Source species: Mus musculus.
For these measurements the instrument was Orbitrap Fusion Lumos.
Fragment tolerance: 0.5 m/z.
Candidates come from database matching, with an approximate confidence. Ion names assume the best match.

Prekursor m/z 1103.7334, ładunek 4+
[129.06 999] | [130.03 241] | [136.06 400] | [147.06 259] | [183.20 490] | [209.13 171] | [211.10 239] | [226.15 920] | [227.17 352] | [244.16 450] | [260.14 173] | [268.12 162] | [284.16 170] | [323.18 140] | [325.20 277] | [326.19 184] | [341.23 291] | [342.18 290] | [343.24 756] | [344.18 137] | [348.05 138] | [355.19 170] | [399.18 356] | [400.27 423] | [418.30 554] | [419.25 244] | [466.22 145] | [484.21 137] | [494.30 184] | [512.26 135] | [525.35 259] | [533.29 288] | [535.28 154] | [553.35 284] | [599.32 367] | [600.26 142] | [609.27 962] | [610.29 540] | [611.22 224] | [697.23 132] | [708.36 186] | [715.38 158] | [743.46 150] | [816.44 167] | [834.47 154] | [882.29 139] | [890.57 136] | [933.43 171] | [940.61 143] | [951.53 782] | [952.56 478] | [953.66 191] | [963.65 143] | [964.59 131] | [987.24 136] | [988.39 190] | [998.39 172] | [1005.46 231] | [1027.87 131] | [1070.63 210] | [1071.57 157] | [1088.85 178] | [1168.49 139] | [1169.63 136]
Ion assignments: -
Sequences that fit: unidentified